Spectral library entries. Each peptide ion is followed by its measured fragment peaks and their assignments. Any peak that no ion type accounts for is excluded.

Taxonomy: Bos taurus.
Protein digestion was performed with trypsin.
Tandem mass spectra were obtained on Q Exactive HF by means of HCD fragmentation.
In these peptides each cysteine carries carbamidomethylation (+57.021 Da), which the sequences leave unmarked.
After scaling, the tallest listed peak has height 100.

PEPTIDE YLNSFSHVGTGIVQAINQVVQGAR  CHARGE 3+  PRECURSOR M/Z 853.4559
mz: 136.076 intensity: 20 ion: immonium Y; mz: 175.119 intensity: 18 ion: y1; mz: 200.102 intensity: 20 ion: int QA; mz: 228.134 intensity: 22 ion: int LN; mz: 243.109 intensity: 10 ion: int NQ; mz: 249.160 intensity: 35 ion: a2; mz: 277.155 intensity: 16 ion: b2; mz: 299.171 intensity: 14 ion: int VQA; mz: 303.177 intensity: 22 ion: y3; mz: 414.210 intensity: 8 ion: y4-NH3
mz: 431.236 intensity: 24 ion: y4; mz: 530.303 intensity: 47 ion: y5; mz: 582.273 intensity: 7 ion: b11 2+; mz: 629.372 intensity: 36 ion: y6; mz: 638.819 intensity: 7 ion: b12 2+; mz: 688.351 intensity: 8 ion: b13 2+; mz: 740.402 intensity: 7 ion: y7-NH3; mz: 757.430 intensity: 30 ion: y7; mz: 787.898 intensity: 11 ion: b15 2+; mz: 849.390 intensity: 8 ion: b7
mz: 871.473 intensity: 100 ion: y8; mz: 948.455 intensity: 17 ion: b8; mz: 967.528 intensity: 11 ion: y19 2+; mz: 984.556 intensity: 49 ion: y9; mz: 1038.569 intensity: 7 ion: y10-NH3; mz: 1055.592 intensity: 46 ion: y10; mz: 1145.543 intensity: 6 ion: b11-H2O; mz: 1146.523 intensity: 6 ion: b11-NH3; mz: 1163.545 intensity: 28 ion: b11; mz: 1166.624 intensity: 13 ion: y11-NH3
mz: 1183.651 intensity: 37 ion: y11; mz: 1192.618 intensity: 8 ion: b23 2+; mz: 1248.635 intensity: 9 ion: a12; mz: 1276.628 intensity: 38 ion: b12; mz: 1375.698 intensity: 27 ion: b13; mz: 1503.754 intensity: 8 ion: b14
Certainty: 99%